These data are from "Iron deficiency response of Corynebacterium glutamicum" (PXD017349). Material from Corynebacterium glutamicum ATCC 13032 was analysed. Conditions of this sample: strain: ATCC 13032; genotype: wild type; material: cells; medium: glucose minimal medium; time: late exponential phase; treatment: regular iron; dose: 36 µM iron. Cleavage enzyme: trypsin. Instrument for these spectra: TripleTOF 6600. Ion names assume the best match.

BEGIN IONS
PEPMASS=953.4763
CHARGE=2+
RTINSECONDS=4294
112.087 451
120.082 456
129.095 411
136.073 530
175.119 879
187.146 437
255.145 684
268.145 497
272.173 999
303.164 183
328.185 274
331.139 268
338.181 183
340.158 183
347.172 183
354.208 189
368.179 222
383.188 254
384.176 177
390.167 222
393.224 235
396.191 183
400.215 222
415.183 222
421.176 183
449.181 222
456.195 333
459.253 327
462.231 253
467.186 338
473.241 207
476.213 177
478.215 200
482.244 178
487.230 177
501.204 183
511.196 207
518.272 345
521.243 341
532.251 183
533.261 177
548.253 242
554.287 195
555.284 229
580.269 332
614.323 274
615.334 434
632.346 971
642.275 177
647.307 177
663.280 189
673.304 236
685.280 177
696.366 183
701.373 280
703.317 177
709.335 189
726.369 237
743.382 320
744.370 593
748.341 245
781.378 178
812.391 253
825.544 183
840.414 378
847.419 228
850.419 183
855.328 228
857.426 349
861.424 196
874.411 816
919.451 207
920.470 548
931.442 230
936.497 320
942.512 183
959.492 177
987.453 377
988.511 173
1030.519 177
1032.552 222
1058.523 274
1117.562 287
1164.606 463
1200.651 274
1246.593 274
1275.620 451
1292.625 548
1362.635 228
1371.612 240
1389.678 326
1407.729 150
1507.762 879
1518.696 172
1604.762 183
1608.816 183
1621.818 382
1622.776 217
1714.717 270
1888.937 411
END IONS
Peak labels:
175.12 → y1
272.17 → y2
632.35 → y5
919.45 → y8
1032.55 → y9
1292.63 → y11
1621.82 → y14
614.32 → b5
743.38 → b6
874.41 → b7
1058.52 → b9
255.15 → y2-NH3
354.21 → y3-NH3
615.33 → y5-NH3
744.37 → y6-NH3
1275.62 → y11-NH3
1604.76 → y14-NH3
268.15 → b2-NH3
1371.61 → b12-NH3
1518.70 → b13-NH3
857.43 → b15-H2O²⁺
112.09 → R-NH3 immonium
120.08 → F immonium
Likeliest peptide: QRDTLEMIASENFVPR [99%]
Error: -1.8 ppm
Matched intensity: 35%
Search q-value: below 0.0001
Protein's organism: Corynebacterium glutamicum
Residues the ladder does not order: Q1-R2, D3-L5, S10-E11, N12-V14